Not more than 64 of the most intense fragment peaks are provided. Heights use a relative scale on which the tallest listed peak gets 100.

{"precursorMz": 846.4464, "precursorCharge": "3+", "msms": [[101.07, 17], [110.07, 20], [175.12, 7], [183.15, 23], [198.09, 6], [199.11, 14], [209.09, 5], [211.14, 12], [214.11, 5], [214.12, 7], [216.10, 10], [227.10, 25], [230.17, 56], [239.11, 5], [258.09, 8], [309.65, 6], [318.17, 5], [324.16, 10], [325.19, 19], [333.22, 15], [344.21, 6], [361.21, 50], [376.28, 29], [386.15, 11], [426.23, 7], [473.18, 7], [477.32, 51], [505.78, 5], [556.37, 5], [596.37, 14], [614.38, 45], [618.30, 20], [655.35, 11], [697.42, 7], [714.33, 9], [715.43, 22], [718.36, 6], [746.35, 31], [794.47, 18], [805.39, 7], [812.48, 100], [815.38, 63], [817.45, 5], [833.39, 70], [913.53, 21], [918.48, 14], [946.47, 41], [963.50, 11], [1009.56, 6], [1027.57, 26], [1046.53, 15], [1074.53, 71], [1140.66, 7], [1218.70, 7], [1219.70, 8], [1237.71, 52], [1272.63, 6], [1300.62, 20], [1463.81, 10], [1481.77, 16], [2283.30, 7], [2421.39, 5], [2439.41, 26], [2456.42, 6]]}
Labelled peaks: 812.48 y5; 1074.53 b7; 833.39 b5; 815.38 b5-18; 230.17 intact tag; 1237.71 y9; 477.32 y2; 361.21 b1; 614.38 y3; 946.47 b6; 746.35 b4; 376.28 y1; 1027.57 y7; 227.10 PE internal; 183.15 PI-28 internal; 715.43 y4; 913.53 y6; 110.07 imm(H); 618.30 b3; 1300.62 b9; 325.19 PIN internal; 794.47 y5-18; 101.07 imm(Q); 333.22 a1; 1046.53 a7; 918.48 a6; 199.11 TP internal; 596.37 y3-18; 211.14 PI internal; 386.15 PC[Carbamidomethyl]Q internal; 1463.81 y11; 216.10 QS internal; 324.16 PEP internal; 714.33 PC[Carbamidomethyl]QSLQ internal; 1219.70 y9-18; 258.09 PC[Carbamidomethyl] internal; 473.18 PC[Carbamidomethyl]QS internal; 426.23 SLQP internal; 697.42 y4-18; 805.39 a5; 1140.66 y8; 1009.56 y7-18; 198.09 QS-18 internal; 1272.63 a9; 718.36 a4; 239.11 TH internal; 505.78 y7-17^2; 209.09 PE-18 internal
Potential peptides:
- [TMT6plex]-MPC[Carbamidomethyl]QSLQPEPINTPTHTK[TMT6plex]	secure
Mods: a TMT 6/10/11-plex tag on the N-terminus, carbamidomethylation on C3 and a TMT 6/10/11-plex tag on K18
Molecular formula: C104[13C]8H183N27[15N]2O33S2
Theoretical neutral mass: 2536.3184 Da
Precursor error: -0.4 ppm
Intensity explained: 89%
Bond coverage: 15 of 17
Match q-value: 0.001
Protein: Proliferation marker protein Ki-67 (MKI67, P46013)
Residues: 1005-1022
Organism: Homo sapiens
Precursor neutral mass: 2536.317 Da

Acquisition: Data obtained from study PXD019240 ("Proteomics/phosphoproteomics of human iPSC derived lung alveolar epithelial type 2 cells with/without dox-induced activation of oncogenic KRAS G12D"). The sample originates from Homo sapiens. The sample: strain: iPSC line with NKX2-1 GFP and SFTPC tdTomato reporters; material: iPSC-derived alveolar epithelial type 2 cells; genotype: doxycycline-inducible KRAS G12D in AAVS1; extract: whole proteome; tmt mix: doxycycline vs vehicle. The protease used was trypsin. Data were collected on Q Exactive HF-X. Charge deconvolution was applied to those fragments whose charge was readable.